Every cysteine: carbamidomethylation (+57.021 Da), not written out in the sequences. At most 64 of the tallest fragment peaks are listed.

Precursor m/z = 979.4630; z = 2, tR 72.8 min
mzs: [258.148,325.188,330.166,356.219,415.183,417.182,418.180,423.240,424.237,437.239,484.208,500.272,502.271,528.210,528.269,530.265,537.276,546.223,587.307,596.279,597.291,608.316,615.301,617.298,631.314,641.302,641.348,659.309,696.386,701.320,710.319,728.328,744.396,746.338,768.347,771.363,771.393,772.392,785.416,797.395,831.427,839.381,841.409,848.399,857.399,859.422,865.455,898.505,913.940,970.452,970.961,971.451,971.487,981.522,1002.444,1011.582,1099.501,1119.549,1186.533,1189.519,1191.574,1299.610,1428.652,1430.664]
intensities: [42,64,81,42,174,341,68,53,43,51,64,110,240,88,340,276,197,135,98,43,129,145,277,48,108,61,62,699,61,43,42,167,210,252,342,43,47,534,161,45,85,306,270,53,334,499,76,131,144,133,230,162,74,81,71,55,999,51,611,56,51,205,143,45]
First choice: MIN[Deamidated]GIELSPYACANFTR, firm
PTMs: deamidation on N3
Monoisotopic mass: 1956.9074 Da
Precursor mass error: +2.1 ppm
Share of listed intensity explained: 71%
Backbone bonds with an ion: 13 of 16
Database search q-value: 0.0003
Neutral mass: 1956.911 Da
Residues whose order the peaks leave open: N3-G4, F15-R17
Fragment matches: 330.166 internal-ELS, 356.219 internal-IEL, 415.183 internal-N[Deamidated]GIE, 417.182 b4, 423.240 y3, 502.271 a5, 530.265 b5, 537.276 y4, 608.316 y5, 631.314 a6, 641.302 b6-H2O, 659.309 b6, 744.396 a7, 768.347 y6, 771.363 y13++, 772.392 b7, 831.427 a8, 839.381 y7, 841.409 b8-H2O, 848.399 y15-H2O++, 857.399 y15++, 859.422 b8, 913.940 y16++, 970.452 precursor-H2O++, 970.961 precursor-NH3++, 1002.444 y8, 1099.501 y9, 1119.549 b10, 1186.533 y10, 1299.610 y11, 1428.652 y12

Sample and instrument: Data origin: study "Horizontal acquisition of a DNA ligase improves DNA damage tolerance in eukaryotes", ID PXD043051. The sample was sourced from Adineta vaga. The sample: material: whole animal soluble protein extract. The proteins had been digested by trypsin. Spectra from timsTOF Pro.